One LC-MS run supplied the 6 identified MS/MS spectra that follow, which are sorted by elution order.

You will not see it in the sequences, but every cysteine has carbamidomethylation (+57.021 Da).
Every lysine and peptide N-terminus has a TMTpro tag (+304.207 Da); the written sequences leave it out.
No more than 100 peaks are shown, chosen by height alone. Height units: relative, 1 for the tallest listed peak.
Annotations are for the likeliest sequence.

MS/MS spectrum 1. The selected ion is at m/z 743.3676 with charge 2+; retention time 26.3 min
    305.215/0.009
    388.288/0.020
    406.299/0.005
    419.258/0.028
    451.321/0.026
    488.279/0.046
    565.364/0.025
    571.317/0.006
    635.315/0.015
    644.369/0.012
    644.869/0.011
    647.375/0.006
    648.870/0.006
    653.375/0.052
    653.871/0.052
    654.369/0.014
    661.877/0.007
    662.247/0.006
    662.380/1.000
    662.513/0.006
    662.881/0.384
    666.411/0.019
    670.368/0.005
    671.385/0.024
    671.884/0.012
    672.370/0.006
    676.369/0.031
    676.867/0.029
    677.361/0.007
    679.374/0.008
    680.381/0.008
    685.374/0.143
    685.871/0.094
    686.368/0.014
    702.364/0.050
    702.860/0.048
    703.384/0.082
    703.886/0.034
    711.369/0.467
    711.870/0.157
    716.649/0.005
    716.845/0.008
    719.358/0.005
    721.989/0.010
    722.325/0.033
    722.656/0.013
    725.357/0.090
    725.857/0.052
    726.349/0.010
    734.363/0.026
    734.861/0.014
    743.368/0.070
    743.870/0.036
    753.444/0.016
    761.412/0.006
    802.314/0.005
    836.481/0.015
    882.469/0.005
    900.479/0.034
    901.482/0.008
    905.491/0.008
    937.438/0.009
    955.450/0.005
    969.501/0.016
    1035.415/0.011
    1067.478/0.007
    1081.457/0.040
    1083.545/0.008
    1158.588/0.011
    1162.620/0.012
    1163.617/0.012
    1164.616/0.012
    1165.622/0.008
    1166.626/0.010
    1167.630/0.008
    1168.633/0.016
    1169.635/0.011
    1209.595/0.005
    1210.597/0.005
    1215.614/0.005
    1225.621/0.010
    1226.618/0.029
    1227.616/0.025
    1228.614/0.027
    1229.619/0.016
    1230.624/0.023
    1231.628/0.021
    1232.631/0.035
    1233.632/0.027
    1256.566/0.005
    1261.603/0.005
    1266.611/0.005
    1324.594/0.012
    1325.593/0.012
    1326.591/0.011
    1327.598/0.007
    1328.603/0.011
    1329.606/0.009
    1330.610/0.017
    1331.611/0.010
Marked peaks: y1 +K = 451.321 | y2 +N = 565.364 | y3 +T = 666.411 | y4 +S = 753.444 | y5 +M(+15.99) = 900.479 | y6 +S(+79.97) = 1067.478 | b1 +N = 419.258 | b6 = 1035.415 | y5-CH4SO = 836.481 | y5-H2O = 882.469 | y6-H3PO4 = 969.501 | b2-H3PO4 = 488.279 | b3-H3PO4 = 635.315 | b4-H2O = 802.314 | b6-H3PO4 = 937.438 | parent-CH4SO²⁺ = 711.369 | parent-H2O²⁺ = 734.363 | parent²⁺ = 743.368 | cleaved tag = 305.215 | parent-CH4SO²⁺ 13C = 711.870 | parent-H2O²⁺ 13C = 734.861 | parent²⁺ 13C = 743.870 | y5 13C = 901.482
Best match: NS(+79.97)M(+15.99)STNK
Conf.: strong, 90%
Mods: phosphorylation on S2 and oxidation on M3; Formula: C45[13C]14H103N12[15N]4O23PS; Calculated mass: 1484.7191 Da; Mass error: +1.0 ppm; Protein's organism: Plasmodium falciparum

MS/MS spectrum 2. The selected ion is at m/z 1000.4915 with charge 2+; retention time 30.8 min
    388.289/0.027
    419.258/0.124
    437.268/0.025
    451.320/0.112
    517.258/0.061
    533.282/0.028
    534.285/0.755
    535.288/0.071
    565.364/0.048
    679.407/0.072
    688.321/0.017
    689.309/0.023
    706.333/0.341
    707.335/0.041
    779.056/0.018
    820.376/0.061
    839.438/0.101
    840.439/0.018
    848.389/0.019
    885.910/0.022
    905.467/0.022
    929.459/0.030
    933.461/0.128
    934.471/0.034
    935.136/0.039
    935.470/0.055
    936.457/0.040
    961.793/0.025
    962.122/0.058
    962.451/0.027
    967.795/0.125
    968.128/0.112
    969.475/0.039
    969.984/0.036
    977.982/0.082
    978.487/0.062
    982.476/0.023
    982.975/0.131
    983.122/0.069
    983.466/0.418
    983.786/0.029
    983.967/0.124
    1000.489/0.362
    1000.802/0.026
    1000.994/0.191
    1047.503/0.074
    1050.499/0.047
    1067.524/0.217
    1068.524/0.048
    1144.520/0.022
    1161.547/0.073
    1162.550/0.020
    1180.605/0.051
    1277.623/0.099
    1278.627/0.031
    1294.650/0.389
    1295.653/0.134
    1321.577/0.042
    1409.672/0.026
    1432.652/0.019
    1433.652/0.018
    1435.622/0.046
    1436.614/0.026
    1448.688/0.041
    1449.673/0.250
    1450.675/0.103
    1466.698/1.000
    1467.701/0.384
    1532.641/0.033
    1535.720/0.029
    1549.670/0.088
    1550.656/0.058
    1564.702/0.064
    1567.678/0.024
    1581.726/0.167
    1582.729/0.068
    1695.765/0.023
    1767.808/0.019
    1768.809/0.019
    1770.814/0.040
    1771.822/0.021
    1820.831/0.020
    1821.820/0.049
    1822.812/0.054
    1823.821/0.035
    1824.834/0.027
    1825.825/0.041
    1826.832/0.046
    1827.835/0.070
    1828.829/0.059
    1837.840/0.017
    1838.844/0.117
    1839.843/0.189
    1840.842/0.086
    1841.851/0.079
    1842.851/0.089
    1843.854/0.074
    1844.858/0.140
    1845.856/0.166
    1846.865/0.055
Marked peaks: y1 +K = 451.320 | y2 +N = 565.364 | y3 +N = 679.407 | y4 +C = 839.438 | y6 +NN = 1067.524 | y7 +I = 1180.605 | y8 +N = 1294.650 | y9 +D = 1409.672 | y10 +G = 1466.698 | b1 +N = 419.258 | y5-NH3 = 936.457 | y6-NH3 = 1050.499 | y8-NH3 = 1277.623 | y10-H2O = 1448.688 | y10-NH3 = 1449.673 | b4-NH3 = 688.321 | y4 13C = 840.439 | y6 13C = 1068.524 | y8-NH3 13C = 1278.627 | y8 13C = 1295.653 | y10-NH3 13C = 1450.675 | y10 13C = 1467.701
Best match: NNGDNINNCNNK at M+1
Conf.: strong, 90%
Alternative assignments: DNNS(+79.97)LLS(+79.97)INNK, very weak, 5%
Mods: only the fixed ones; Formula: C67[13C]14H133N23[15N]4O29S; Calculated mass: 1997.9834 Da

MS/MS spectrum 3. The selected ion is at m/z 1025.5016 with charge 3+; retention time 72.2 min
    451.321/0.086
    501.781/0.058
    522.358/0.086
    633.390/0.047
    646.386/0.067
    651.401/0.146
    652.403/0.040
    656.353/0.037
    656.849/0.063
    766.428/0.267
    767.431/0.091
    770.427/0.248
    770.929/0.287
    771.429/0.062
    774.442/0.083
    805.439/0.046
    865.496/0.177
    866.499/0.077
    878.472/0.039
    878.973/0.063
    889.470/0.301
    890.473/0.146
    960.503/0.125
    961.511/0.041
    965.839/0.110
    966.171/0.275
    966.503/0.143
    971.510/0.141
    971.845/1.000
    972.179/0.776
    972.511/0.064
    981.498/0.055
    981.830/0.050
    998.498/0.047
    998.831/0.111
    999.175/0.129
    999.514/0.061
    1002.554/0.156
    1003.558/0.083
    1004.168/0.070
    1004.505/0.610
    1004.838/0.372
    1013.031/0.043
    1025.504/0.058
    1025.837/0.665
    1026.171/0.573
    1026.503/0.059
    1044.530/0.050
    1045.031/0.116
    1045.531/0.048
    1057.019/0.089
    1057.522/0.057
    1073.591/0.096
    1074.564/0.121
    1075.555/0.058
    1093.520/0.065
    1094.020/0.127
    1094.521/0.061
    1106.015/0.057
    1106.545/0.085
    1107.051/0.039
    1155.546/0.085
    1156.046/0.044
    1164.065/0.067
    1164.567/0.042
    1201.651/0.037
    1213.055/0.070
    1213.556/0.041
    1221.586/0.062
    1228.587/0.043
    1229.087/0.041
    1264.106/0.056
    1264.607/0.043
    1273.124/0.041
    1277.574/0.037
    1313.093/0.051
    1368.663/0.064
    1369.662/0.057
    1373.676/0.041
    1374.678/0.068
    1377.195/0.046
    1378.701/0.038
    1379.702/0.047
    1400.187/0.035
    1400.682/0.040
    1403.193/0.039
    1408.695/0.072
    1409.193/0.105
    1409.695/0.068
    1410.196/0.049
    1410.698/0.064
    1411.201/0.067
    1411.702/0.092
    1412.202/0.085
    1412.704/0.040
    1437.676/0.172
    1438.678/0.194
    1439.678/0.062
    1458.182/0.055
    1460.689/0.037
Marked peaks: y1 +K = 451.321 | y2 +A = 522.358 | y3 +E = 651.401 | y4 +D = 766.428 | y5 +V = 865.496 | y6 +H = 1002.554 | y6²⁺ = 501.781 | y7 +A = 1073.591 | y8 +Q = 1201.651 | y11²⁺ +PIQ = 770.427 | y16²⁺ = 1093.520 | b3 +QNV = 646.386 | b4 +Q = 774.442 | b5 +D = 889.470 | b6 +A = 960.503 | b8 +NM(+15.99) = 1221.586 | b9 +F = 1368.663 | y3-H2O = 633.390 | y9-H2O²⁺ = 656.353 | y9-NH3²⁺ = 656.849 | y13-H3PO4²⁺ = 878.472 | y16-H3PO4²⁺ = 1044.530 | y20-NH3²⁺ = 1313.093 | b10-H3PO4 = 1437.676 | parent-CH4SO³⁺ = 1004.168 | parent³⁺ = 1025.504 | y3 13C = 652.403 | y4 13C = 767.431 | y11²⁺ 13C = 770.929 | y11²⁺ 13C2 = 771.429 | y5 13C = 866.499 | y13-H3PO4²⁺ 13C = 878.973 | b5 13C = 890.473 | b6 13C = 961.511 | y6 13C = 1003.558 | y16-H3PO4²⁺ 13C = 1045.031 | y16-H3PO4²⁺ 13C2 = 1045.531 | y16²⁺ 13C = 1094.020 | y16²⁺ 13C2 = 1094.521 | b9 13C = 1369.662 | b10-H3PO4 13C = 1438.678 | b10-H3PO4 13C2 = 1439.678
Best match: QNVQDANM(+15.99)FS(+79.97)PIQQAHVDEAK
Conf.: very strong, 99%
Mods: oxidation on M8 and phosphorylation on S10; Formula: C116[13C]14H207N32[15N]4O45PS; Calculated mass: 3073.4825 Da; Mass error: +0.1 ppm; Protein's organism: Plasmodium falciparum

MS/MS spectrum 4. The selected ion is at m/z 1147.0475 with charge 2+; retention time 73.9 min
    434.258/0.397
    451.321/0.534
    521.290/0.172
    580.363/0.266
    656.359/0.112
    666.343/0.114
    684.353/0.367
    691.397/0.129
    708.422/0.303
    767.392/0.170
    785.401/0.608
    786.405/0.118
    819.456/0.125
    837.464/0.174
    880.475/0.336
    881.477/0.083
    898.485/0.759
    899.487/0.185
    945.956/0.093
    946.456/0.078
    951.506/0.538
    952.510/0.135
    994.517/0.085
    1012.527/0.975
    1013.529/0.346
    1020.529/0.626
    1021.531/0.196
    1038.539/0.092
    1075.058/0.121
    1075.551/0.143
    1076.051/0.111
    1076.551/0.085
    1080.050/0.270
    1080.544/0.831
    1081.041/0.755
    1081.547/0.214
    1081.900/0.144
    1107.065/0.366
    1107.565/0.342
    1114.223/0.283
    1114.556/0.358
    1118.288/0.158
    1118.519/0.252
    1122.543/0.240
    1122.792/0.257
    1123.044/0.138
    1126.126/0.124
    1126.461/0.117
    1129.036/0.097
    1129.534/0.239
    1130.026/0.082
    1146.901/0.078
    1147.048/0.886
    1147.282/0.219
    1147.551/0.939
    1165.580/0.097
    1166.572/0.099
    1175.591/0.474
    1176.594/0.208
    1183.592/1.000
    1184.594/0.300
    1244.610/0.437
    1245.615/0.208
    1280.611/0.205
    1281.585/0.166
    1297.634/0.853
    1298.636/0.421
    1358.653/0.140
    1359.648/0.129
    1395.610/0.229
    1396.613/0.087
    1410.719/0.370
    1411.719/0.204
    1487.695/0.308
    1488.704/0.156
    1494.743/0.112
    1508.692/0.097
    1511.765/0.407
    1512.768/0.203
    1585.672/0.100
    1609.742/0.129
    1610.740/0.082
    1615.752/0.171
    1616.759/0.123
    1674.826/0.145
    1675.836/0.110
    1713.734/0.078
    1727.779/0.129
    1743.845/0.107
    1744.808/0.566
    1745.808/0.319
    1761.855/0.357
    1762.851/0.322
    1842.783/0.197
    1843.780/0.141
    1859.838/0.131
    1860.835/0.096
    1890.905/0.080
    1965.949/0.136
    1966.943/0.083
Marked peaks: y1 +K = 451.321 | y2 +E = 580.363 | y3 +Q = 708.422 | y4 +E = 837.464 | y5 +N = 951.506 | y8 +NYS(+79.97) = 1395.610 | y9 +L = 1508.692 | y10 +T = 1609.742 | y12 +SY = 1859.838 | b1 +E = 434.258 | b2 +S = 521.290 | b3 +Y = 684.353 | b4 +T = 785.401 | b5 +L = 898.485 | b6 +N = 1012.527 | b7 +Y = 1175.591 | b10 +S(+79.97)NE = 1585.672 | b11 +Q = 1713.734 | b12 +E = 1842.783 | y3-NH3 = 691.397 | y4-H2O = 819.456 | y6-H3PO4 = 1020.529 | y7-H3PO4 = 1183.592 | y8-H3PO4 = 1297.634 | y9-H3PO4 = 1410.719 | y10-H3PO4 = 1511.765 | y11-H3PO4 = 1674.826 | y12-H3PO4 = 1761.855 | b3-H2O = 666.343 | b4-H2O = 767.392 | b5-H2O = 880.475 | b6-H2O = 994.517 | b8-H3PO4 = 1244.610 | b9-H3PO4 = 1358.653 | b10-H3PO4 = 1487.695 | b11-H3PO4 = 1615.752 | b12-H3PO4 = 1744.808 | a3 = 656.359 | parent²⁺ = 1147.048 | b4 13C = 786.405 | b5-H2O 13C = 881.477 | b5 13C = 899.487 | y5 13C = 952.510 | b6 13C = 1013.529 | y6-H3PO4 13C = 1021.531 | parent²⁺ 13C = 1147.551 | b7 13C = 1176.594 | y7-H3PO4 13C = 1184.594 | b8-H3PO4 13C = 1245.615 | y8-H3PO4 13C = 1298.636 | b9-H3PO4 13C = 1359.648 | y8 13C = 1396.613 | y9-H3PO4 13C = 1411.719 | b10-H3PO4 13C = 1488.704 | y10-H3PO4 13C = 1512.768 | y10 13C = 1610.740 | b11-H3PO4 13C = 1616.759 | y11-H3PO4 13C = 1675.836 | b12-H3PO4 13C = 1745.808 | y12-H3PO4 13C = 1762.851 | b12 13C = 1843.780 | y12 13C = 1860.835
Best match: ESYTLNYS(+79.97)NEQEK
Conf.: very strong, 99%
Mods: phosphorylation on S8; Formula: C84[13C]14H152N19[15N]4O37P; Calculated mass: 2292.0808 Da; Mass error: -0.2 ppm; Protein's organism: Plasmodium falciparum

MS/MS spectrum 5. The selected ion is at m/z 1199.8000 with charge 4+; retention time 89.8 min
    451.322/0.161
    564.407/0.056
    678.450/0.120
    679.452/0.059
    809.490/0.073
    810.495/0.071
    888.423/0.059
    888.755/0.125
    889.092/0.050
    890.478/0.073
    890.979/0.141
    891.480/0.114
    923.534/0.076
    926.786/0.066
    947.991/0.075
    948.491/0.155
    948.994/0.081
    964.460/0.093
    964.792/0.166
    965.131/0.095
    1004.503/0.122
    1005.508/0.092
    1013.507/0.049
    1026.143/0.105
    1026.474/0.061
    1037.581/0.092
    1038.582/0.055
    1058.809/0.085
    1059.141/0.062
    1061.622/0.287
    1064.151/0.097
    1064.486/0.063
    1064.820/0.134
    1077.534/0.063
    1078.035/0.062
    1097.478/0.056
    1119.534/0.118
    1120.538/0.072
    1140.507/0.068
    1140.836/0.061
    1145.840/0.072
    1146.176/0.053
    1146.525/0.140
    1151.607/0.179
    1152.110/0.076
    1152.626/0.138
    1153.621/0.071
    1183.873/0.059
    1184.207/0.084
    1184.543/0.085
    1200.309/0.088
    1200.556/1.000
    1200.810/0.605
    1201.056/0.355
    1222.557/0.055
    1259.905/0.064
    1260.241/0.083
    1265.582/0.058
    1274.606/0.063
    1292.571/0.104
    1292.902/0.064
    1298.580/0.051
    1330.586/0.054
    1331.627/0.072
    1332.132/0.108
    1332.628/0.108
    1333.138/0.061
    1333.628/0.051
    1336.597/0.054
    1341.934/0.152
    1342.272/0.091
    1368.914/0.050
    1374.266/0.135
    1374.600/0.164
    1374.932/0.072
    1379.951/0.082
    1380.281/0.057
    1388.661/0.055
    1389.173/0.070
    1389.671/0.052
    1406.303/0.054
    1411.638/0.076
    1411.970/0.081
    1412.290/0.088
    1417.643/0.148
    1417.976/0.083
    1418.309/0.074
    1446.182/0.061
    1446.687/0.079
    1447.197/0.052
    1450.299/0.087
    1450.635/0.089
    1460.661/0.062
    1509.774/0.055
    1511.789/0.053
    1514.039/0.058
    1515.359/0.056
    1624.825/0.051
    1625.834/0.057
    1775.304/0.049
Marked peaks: y1 +K = 451.322 | y2 +I = 564.407 | y3 +N = 678.450 | y4 +M = 809.490 | y5 +N = 923.534 | y6 +N = 1037.581 | y10 = 1509.774 | y11 +D = 1624.825 | b6 = 1004.503 | b7 +D = 1119.534 | b10²⁺ +IKD = 890.478 | b11²⁺ +D = 947.991 | b17²⁺ = 1331.627 | y3 13C = 679.452 | y4 13C = 810.495 | b10²⁺ 13C = 890.979 | b10²⁺ 13C2 = 891.480 | b11²⁺ 13C = 948.491 | b11²⁺ 13C2 = 948.994 | b6 13C = 1005.508 | y6 13C = 1038.582 | b7 13C = 1120.538 | b17²⁺ 13C = 1332.132 | b17²⁺ 13C2 = 1332.628 | b17²⁺ 13C3 = 1333.138 | y11 13C = 1625.834
Best match: NEINNDDIKDDEEHEQDIDS(+79.97)DDMNINNNMNIK
Conf.: very strong, 99%
Mods: phosphorylation on S20; Formula: C174[13C]21H311N48[15N]6O79PS2; Calculated mass: 4795.1684 Da; Mass error: +0.5 ppm

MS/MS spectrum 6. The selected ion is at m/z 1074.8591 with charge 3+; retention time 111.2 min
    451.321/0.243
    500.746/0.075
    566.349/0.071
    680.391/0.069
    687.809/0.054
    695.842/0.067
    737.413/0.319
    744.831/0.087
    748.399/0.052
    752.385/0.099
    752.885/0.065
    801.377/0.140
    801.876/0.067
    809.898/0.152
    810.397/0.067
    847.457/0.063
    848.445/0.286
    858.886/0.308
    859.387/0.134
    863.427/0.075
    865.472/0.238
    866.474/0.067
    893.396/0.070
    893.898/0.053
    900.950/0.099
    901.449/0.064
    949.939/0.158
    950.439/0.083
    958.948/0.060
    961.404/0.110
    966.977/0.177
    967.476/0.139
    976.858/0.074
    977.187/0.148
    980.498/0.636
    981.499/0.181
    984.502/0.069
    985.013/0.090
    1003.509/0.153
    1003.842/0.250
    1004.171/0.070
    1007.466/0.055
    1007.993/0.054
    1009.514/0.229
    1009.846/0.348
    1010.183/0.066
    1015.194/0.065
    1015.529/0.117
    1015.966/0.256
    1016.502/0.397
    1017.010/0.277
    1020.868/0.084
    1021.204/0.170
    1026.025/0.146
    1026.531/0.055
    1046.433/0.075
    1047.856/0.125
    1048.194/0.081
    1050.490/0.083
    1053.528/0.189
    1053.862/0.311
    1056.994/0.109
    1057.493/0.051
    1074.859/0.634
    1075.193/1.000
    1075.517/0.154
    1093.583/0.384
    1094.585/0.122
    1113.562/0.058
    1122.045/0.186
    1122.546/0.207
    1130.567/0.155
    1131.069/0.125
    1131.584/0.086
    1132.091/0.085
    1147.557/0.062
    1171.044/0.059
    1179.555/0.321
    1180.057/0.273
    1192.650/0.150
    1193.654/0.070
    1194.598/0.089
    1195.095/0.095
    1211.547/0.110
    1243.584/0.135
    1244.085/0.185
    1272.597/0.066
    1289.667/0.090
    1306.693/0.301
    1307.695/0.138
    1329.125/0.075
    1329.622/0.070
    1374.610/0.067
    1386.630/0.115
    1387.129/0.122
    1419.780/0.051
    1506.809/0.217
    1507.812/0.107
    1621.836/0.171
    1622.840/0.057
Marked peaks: y1 +K = 451.321 | y2 +D = 566.349 | y3 +N = 680.391 | y4 +G = 737.413 | y5 +Q = 865.472 | y6 +D = 980.498 | y7 +I = 1093.583 | y8 +V = 1192.650 | y9 +N = 1306.693 | y10 +L = 1419.780 | y11 +S = 1506.809 | y12 +D = 1621.836 | b5 = 961.404 | b7 +HI = 1211.547 | b8 +Y = 1374.610 | b8²⁺ = 687.809 | b9²⁺ +N = 744.831 | b10²⁺ +I = 801.377 | b11²⁺ +D = 858.886 | b13²⁺ +SL = 958.948 | b14²⁺ +N = 1015.966 | b16²⁺ +VI = 1122.045 | b17²⁺ +D = 1179.555 | b18²⁺ +Q = 1243.584 | b20²⁺ +GN = 1329.125 | b21²⁺ +D = 1386.630 | y5-H2O = 847.457 | y5-NH3 = 848.445 | y9-NH3 = 1289.667 | b4-H3PO4 = 748.399 | b5-H3PO4 = 863.427 | b6-H3PO4²⁺ = 500.746 | b7-H3PO4 = 1113.562 | b9-H3PO4²⁺ = 695.842 | b10-H3PO4²⁺ = 752.385 | b11-H3PO4²⁺ = 809.898 | b12-H2O²⁺ = 893.396 | b13-H2O²⁺ = 949.939 | b14-H3PO4²⁺ = 966.977 | b15-NH3²⁺ = 1056.994 | b17-H3PO4²⁺ = 1130.567 | b17-NH3²⁺ = 1171.044 | b18-H3PO4²⁺ = 1194.598 | parent-CH4SO³⁺ = 1053.528 | parent³⁺ = 1074.859 | b10-H3PO4²⁺ 13C = 752.885 | b10²⁺ 13C = 801.876 | b11-H3PO4²⁺ 13C = 810.397 | b11²⁺ 13C = 859.387 | y5 13C = 866.474 | b12-H2O²⁺ 13C = 893.898 | b13-H2O²⁺ 13C = 950.439 | b14-H3PO4²⁺ 13C = 967.476 | y6 13C = 981.499 | parent-CH4SO³⁺ 13C = 1053.862 | b15-NH3²⁺ 13C = 1057.493 | parent³⁺ 13C = 1075.193 | y7 13C = 1094.585 | b16²⁺ 13C = 1122.546 | b17-H3PO4²⁺ 13C = 1131.069 | b17²⁺ 13C = 1180.057 | y8 13C = 1193.654 | b18-H3PO4²⁺ 13C = 1195.095 | b18²⁺ 13C = 1244.085 | y9 13C = 1307.695 | b20²⁺ 13C = 1329.622 | b21²⁺ 13C = 1387.129 | y11 13C = 1507.812 | y12 13C = 1622.840
Best match: M(+15.99)NS(+79.97)IDHIYNIDSLNVIDQGNDK
Conf.: very strong, 99%
Mods: oxidation on M1 and phosphorylation on S3; Formula: C122[13C]14H219N32[15N]4O49PS; Calculated mass: 3221.5561 Da; Mass error: -0.2 ppm; Protein's organism: Plasmodium falciparum

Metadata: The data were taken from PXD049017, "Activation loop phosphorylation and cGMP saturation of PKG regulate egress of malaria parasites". Source organism: Plasmodium falciparum 3D7. Saponin-lysed schizonts, urea extraction, LysC/trypsin digestion, TMTpro 18-plex labelling, SMOAC (TiO2 and Fe-NTA) phosphopeptide enrichment, high-pH reversed-phase fractionation; nanoLC on 50 cm EASY-Spray column, Orbitrap DDA with HCD MS2 and SPS MS3. Recorded for this sample: strain: 3D7; material: schizonts; treatment: compound 2 for 2 h then washout for 15 min; extract: phosphopeptides (SMOAC TiO2 and Fe-NTA), high pH reversed-phase fraction; tmt mix: PKG-GFP control, pkg T695A and pkg T695E lines (rapamycin treated), 3 biological x 2 technical replicates; fraction: 4. The protease used was trypsin. Fragmentation by CID; spectra measured on Orbitrap Eclipse.